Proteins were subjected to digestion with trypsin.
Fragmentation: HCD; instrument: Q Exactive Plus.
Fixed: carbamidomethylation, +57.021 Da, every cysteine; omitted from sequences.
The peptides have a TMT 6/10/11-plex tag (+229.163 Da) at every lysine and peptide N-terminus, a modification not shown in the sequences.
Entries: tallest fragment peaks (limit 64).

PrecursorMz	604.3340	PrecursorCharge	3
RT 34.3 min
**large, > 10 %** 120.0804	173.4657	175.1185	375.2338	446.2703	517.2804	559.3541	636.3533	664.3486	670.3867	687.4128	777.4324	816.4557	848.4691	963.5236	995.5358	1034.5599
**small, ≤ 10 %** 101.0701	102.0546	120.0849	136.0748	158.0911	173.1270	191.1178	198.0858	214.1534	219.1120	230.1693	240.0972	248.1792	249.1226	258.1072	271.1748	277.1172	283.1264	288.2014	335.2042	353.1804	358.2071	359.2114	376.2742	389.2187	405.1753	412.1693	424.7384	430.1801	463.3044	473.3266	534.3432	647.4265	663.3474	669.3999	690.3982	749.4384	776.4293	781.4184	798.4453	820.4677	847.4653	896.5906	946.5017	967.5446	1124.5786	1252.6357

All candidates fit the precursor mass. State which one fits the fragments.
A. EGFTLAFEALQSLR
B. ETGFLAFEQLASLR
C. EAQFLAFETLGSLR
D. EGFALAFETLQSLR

Answer: B
Matches among the b and y ions: 13 for A, 17 for B, 4 for C and 4 for D.

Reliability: secure
Annotated peaks: {"b4": 664.3486, "b6": 848.4691, "b5": 777.4324, "imm(F)": 120.0804, "y7": 816.4557, "y6": 687.4128, "y4": 446.2703, "y8": 963.5236, "y5": 559.3541, "b3": 517.2804, "y9": 1034.5599, "y3": 375.2338, "a4": 636.3533, "y1": 175.1185, "y6-NH3": 670.3867, "b7": 995.5358, "b8": 1124.5786, "internal FE": 277.1172, "y7-H2O": 798.4453, "internal FE-CO": 249.1226, "a5": 749.4384, "internal EQ-H2O": 240.0972, "internal GFLA": 389.2187, "internal AF-CO": 191.1178, "cleaved tag": 230.1693, "y6-H2O 2+": 335.2042, "internal EQ": 258.1072, "b1": 359.2114, "imm(E)": 102.0546, "internal AF": 219.1120, "y2": 288.2014, "b9": 1252.6357, "y8-NH3": 946.5017, "internal FEQ": 405.1753, "a7": 967.5446, "y3-NH3": 358.2071, "imm(Q)": 101.0701, "y6-H2O": 669.3999, "y1-NH3": 158.0911, "y2-NH3": 271.1748}